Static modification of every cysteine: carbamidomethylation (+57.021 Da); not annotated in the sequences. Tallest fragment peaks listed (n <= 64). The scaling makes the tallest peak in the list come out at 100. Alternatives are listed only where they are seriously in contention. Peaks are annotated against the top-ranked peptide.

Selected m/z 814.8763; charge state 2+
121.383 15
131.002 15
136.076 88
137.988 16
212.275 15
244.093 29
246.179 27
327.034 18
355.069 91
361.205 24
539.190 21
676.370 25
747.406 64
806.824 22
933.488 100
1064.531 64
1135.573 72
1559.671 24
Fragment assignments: y2 +VK (246.18), y3 +D (361.21), y6 +ALM (676.37), y7 +A (747.41), y8 +W (933.49), y9 +M (1064.53), y10 +A (1135.57), int NE (244.09), immonium Y (136.08)
Proposed sequence: YSNEAMWAALMDVK (confidence 99%)
Formula: C72H109N17O22S2 | Bonds covered: 7 of 13 | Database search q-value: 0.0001 | Order not fixed by the main ion series: Y1-E4, A9-M11, V13-K14

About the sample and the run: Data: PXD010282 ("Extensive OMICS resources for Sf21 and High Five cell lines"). Species in the dataset: Spodoptera frugiperda and Trichoplusia ni. Conditions of this sample: strain: High Five; material: cells; extract: tryptic peptides, high pH reversed-phase prefractionated; method: MaxQuant Andromeda peak list, HCD FTMS. The proteins had been digested by trypsin. Note that fragments of known charge are reported as if singly charged.